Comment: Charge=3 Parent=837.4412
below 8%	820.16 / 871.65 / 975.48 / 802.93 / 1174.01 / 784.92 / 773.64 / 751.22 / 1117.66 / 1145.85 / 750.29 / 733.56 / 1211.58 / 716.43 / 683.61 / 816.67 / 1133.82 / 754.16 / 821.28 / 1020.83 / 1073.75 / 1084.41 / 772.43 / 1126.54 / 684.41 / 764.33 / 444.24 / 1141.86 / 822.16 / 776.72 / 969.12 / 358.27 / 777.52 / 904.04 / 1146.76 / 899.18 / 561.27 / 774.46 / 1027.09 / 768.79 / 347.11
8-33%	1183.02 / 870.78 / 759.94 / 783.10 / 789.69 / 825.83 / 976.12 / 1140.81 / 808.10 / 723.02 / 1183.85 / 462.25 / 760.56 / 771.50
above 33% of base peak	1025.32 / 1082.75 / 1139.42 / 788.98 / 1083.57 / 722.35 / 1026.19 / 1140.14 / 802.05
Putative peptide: IDEIQDGRPTEVRETPLVDLSGA, very high
Mods: none
Theoretical neutral mass: 2509.2660 Da
Precursor error: +14.2 ppm
Bond coverage: 10 of 22
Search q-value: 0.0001
Interpreted peaks: 347.11 = y4, 462.25 = y5, 561.27 = y6, 899.18 = y17++, 1020.83 = y19++, 358.27 = b3, 820.16 = b14++, 1025.32 = b18++, 1082.75 = b19++, 722.35 = b19+++, 1139.42 = b20++, 759.94 = b20+++, 1183.02 = b21++, 788.98 = b21+++, 808.10 = b22+++, 444.24 = y5-H2O, 771.50 = y8 or b7, 870.78 = y16++ or b15++

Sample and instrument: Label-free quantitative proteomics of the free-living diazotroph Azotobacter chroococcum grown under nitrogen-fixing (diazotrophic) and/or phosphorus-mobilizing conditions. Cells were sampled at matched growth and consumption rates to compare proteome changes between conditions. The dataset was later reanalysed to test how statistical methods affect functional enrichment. The sample: organism: Azotobacter chroococcum; strain: NCIMB 8003; material: cells. For digestion, trypsin was used. For these measurements the instrument was Orbitrap Fusion and fragmentation was done by CID. MS2 resolution: low (0.5 m/z tolerance).